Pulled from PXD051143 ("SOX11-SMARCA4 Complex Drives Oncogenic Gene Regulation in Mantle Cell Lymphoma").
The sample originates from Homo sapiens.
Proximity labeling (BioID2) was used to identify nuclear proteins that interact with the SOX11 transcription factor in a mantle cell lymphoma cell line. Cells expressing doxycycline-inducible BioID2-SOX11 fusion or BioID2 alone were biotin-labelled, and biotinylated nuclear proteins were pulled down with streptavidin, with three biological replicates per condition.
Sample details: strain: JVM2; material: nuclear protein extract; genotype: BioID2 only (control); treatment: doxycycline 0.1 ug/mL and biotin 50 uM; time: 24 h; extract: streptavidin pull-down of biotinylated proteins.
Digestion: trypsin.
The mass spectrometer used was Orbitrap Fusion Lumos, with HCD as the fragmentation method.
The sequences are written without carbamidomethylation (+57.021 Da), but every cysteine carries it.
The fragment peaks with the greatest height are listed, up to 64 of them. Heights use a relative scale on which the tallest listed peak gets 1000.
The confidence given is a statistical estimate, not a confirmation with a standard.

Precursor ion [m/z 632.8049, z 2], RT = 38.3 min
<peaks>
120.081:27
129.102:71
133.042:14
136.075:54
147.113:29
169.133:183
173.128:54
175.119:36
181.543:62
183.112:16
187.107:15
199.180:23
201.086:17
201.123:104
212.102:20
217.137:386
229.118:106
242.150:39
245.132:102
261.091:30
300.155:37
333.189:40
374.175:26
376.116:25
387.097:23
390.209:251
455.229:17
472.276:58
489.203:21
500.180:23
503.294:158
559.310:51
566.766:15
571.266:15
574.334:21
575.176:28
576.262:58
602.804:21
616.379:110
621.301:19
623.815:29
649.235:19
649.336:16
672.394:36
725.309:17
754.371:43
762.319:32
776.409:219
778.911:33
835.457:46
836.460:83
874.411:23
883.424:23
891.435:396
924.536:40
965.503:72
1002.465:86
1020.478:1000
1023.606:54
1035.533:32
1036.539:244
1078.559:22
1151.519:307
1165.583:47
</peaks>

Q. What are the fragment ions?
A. y1 175.119, y3 333.189, y4 390.209, y5 503.294, y6 616.379, y7 776.409, y8 891.435, y9 1020.478, y10 1151.519, y10^2 576.262, b2 245.132, b3 374.175, b4 489.203, b5 649.235, b6 762.319, y8-NH3 874.411, y9-H2O 1002.465, a2 217.137, int(ME) 261.091, int(MED) 376.116, imm. C(cam) 133.042

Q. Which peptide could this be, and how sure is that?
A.
- IMEDCLLGGTR [secure, 99%]

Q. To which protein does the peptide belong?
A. Nuclear factor related to kappa-B-binding protein (NFRKB, Q6P4R8), residues 25 to 35.

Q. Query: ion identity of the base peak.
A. The peak at m/z 1020.478 is the ion y9, which here means the last 9 residues (EDCLLGGTR), charge 1+.

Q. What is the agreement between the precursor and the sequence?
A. By calculation the m/z is 632.8048, which means an error of +0.1 ppm.